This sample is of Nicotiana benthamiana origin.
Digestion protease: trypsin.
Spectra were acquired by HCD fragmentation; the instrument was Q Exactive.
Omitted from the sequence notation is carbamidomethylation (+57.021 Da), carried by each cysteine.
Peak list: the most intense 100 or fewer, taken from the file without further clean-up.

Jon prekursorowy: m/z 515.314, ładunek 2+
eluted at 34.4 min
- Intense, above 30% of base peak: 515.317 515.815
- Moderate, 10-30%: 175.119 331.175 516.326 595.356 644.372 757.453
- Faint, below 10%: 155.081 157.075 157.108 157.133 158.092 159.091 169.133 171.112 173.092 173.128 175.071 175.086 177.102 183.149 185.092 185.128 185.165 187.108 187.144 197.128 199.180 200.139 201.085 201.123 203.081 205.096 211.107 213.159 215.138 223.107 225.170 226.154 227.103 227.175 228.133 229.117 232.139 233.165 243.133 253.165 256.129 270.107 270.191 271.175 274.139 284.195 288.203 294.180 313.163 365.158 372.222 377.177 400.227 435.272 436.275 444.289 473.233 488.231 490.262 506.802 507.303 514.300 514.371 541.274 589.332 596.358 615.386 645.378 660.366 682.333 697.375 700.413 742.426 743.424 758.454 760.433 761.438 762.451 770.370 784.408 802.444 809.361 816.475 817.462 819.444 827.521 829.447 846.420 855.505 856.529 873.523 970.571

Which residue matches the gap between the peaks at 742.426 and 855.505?
The gap equals 113.079 and corresponds to leucine or isoleucine (L/I), which has a residue mass of 113.084.

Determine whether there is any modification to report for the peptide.
Negative.

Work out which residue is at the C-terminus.
Arginine, written R.

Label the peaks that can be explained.
ion	m/z
y1+ +R	175.12
y2+ +L	288.20
y3+ +F	435.27
y6+ +PLD	760.43
y7+ +I	873.52
b2+ +RI	270.19
b5+ +PLD	595.36
b6+ +F	742.43
b7+ +L	855.51
y1-H2O+	157.11
y1-NH3+	158.09
y2-NH3+	271.18
b2-NH3+	253.17
prec-NH3++	506.80
prec++	515.32
y3+ M+1	436.28
prec-NH3++ M+1	507.30
prec++ M+1	515.82
b5+ M+1	596.36
b6+ M+1	743.42
y6+ M+1	761.44

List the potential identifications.
RIPLDFLR
Match confidence: 98%
Other possibilities: none close

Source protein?
N-alpha-acetyltransferase 15, NatA auxiliary subunit-like isoform X1 (LOC104228252, A0A1U7WKB3, Nicotiana sylvestris), residues 303 to 310; the same sequence is also encoded elsewhere (other genes: 4).

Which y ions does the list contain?
y1, y2, y3, y6 and y7.